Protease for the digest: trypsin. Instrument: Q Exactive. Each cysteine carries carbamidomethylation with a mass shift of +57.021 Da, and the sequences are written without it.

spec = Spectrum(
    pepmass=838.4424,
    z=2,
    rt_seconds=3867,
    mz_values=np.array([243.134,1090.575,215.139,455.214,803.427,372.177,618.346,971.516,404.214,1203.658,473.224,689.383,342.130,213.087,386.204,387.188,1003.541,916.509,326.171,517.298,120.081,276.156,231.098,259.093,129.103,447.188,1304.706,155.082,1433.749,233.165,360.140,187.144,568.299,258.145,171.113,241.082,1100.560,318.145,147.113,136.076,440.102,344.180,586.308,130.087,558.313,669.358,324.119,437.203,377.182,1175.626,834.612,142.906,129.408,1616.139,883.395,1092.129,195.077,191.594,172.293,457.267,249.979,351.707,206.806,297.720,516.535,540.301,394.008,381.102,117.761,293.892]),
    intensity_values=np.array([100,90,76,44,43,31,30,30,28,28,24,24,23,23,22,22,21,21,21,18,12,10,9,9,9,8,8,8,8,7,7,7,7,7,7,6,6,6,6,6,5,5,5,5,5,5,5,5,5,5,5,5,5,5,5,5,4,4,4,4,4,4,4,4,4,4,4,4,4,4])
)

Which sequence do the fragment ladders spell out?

The precursor at m/z 838.4424 with charge 2+ has a neutral mass of 1674.870 Da.

We read the y series from the C-terminus, starting from water plus a proton (19.018):
y1 147.113: +128.095 = K
y2 276.156: +129.043 = E
y3 404.214: +128.058 = Q
y4 517.298: +113.084 = L/I
y5 618.346: +101.048 = T
y6 689.383: +71.037 = A
y7 803.427: +114.044 = N
y8 916.509: +113.082 = L/I
y9 1003.541: +87.032 = S
y10 1090.575: +87.034 = S
y11 1203.658: +113.083 = L/I
y12 1304.706: +101.048 = T
y13 1433.749: +129.043 = E
Delta (MH+ - last y): 242.13 = a gap that could be E + L/I, or K + N

The b-ion series, read from the N-terminus, with a start of 1.007 (one proton):
b2 243.134: +242.127 = a gap that could be E + L/I, or K + N
b3 372.177: +129.043 = E
b4 473.224: +101.047 = T
b5 586.308: +113.084 = L/I

Together the steps give <gap 242.127>ETLSSLNATLQEK, with each open stretch written as its mass. Any L could be I.

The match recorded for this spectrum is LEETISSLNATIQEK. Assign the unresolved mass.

The gap of 242.127 is LE, calculated 242.127.
The whole peptide comes to 1674.868 Da, against 1674.870 measured.

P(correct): 99%
What each peak is: {"y1-H2O": 129.103, "y1-NH3": 130.087, "y1": 147.113, "internal-ET-H2O": 213.087, "a2": 215.139, "internal-ET": 231.098, "internal-EE-H2O": 241.082, "b2": 243.134, "y2-H2O": 258.145, "internal-EE": 259.093, "y2": 276.156, "internal-EET-H2O": 342.130, "a3": 344.180, "internal-EET": 360.140, "b3": 372.177, "y3-H2O": 386.204, "y3-NH3": 387.188, "y3": 404.214, "b4-H2O": 455.214, "b4": 473.224, "y4": 517.298, "a5": 558.313, "b5-H2O": 568.299, "b5": 586.308, "y5": 618.346, "y6": 689.383, "y7": 803.427, "y8": 916.509, "y9": 1003.541, "y10": 1090.575, "y11": 1203.658, "y12": 1304.706, "y13": 1433.749}